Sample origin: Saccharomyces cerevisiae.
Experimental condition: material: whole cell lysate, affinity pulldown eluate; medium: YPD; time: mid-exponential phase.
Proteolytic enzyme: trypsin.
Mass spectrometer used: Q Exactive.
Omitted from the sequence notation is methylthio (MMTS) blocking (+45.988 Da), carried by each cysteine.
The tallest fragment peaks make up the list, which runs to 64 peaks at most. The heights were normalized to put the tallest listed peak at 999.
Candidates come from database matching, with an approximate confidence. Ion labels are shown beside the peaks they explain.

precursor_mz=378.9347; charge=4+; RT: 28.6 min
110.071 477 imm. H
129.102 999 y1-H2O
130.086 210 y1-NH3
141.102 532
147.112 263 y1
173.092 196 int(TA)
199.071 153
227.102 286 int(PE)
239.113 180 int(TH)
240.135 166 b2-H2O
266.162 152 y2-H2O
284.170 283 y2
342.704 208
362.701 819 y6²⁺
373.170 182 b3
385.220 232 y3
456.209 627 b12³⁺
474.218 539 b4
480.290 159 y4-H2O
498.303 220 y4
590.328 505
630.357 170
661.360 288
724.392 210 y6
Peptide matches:
1. KEDTAEDPEITHK (confident, 99%)
PTMs: none; Molecular formula: C63H101N17O26; Calculated monoisotopic mass: 1511.7104 Da; Mass error: -0.4 ppm; Explained intensity: 77%; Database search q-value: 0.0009; Order taken from the database: K1-D3, A5-D7, P8-E9